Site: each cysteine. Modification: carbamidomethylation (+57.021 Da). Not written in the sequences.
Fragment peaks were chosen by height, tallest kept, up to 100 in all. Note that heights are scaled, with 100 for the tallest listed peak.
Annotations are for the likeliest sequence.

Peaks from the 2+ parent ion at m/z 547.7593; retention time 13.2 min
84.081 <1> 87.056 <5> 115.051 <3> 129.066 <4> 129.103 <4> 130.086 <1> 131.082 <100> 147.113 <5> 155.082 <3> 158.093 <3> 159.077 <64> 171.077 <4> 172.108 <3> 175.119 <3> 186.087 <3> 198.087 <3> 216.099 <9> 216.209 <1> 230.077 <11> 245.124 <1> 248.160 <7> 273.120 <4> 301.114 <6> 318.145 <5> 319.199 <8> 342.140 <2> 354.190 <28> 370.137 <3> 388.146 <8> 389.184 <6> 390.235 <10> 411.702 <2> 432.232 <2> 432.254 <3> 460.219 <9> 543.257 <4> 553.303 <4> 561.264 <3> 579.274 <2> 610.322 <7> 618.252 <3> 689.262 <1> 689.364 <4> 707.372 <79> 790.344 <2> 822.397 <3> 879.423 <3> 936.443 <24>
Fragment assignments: {"y1": 147.113, "y2": 248.160, "y3": 319.199, "y4": 390.235, "y5": 553.303, "y6": 610.322, "y7": 707.372, "y7^2": 354.190, "y8": 822.397, "y8^2": 411.702, "y9": 879.423, "y10": 936.443, "b2": 159.077, "b3": 216.099, "b4": 273.120, "b5": 388.146, "y1-H2O": 129.103, "y1-NH3": 130.086, "y7-H2O": 689.364, "b3-H2O": 198.087, "b5-H2O": 370.137, "a2": 131.082, "a4": 245.124, "internal GG-CO": 87.056, "internal GG": 115.051, "internal AG": 129.066, "internal PG": 155.082, "internal AGG": 186.087, "internal GGD": 230.077, "internal AGGD": 301.114, "internal PGY": 318.145, "internal PGYA": 389.184, "internal PGYAA": 460.219, "internal PGYAAT": 561.264, "imm(K-NH3)": 84.081}
Possible identities:
  SAGGDPGYAATK - high
Modifications: none | Formula: C46H71N13O18 | Intensity explained: 93% | Bonds covered: 10 of 11 | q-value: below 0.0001 | Residues whose order the peaks leave open: S1-A2

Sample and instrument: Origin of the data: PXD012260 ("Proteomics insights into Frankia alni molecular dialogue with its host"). Sample organism: Frankia alni ACN14a. Recorded for this sample: strain: ACN14a. The digest was prepared with trypsin. Tandem mass spectra were obtained on Q Exactive.